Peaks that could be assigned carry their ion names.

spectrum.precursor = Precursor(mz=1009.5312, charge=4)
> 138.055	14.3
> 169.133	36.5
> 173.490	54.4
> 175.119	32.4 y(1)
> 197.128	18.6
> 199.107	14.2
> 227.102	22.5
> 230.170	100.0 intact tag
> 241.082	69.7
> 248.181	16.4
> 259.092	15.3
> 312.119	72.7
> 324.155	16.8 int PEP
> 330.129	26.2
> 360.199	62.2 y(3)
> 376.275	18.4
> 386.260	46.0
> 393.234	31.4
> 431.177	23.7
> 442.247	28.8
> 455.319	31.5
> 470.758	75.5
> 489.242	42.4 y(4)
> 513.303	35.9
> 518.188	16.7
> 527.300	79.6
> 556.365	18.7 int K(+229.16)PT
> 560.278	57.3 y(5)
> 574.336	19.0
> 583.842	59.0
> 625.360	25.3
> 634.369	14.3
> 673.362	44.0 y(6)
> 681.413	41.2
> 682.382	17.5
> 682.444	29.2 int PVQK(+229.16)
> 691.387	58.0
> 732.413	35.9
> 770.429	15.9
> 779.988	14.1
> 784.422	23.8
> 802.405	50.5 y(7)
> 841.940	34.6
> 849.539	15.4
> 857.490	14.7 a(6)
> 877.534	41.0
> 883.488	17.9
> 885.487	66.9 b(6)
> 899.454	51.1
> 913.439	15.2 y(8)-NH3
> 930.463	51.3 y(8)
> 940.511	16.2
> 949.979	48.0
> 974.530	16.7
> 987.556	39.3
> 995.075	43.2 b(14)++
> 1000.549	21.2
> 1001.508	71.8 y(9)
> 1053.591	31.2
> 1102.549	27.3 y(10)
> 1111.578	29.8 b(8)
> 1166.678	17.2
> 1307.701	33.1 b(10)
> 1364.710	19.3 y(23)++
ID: (+229.16)-ASATPK(+100.02)PEPVPVQK(+229.16)PTVTSVC(+57.02)AETAQELAEGQR (0.40)
Observed mass: 4034.096 Da

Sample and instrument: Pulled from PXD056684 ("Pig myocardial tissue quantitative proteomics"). The biological source of the sample is Sus scrofa domesticus. Sample details: strain: Large White; material: myocardial tissue. The digest was prepared with trypsin. Tandem mass spectra were obtained on Orbitrap Fusion by means of HCD fragmentation.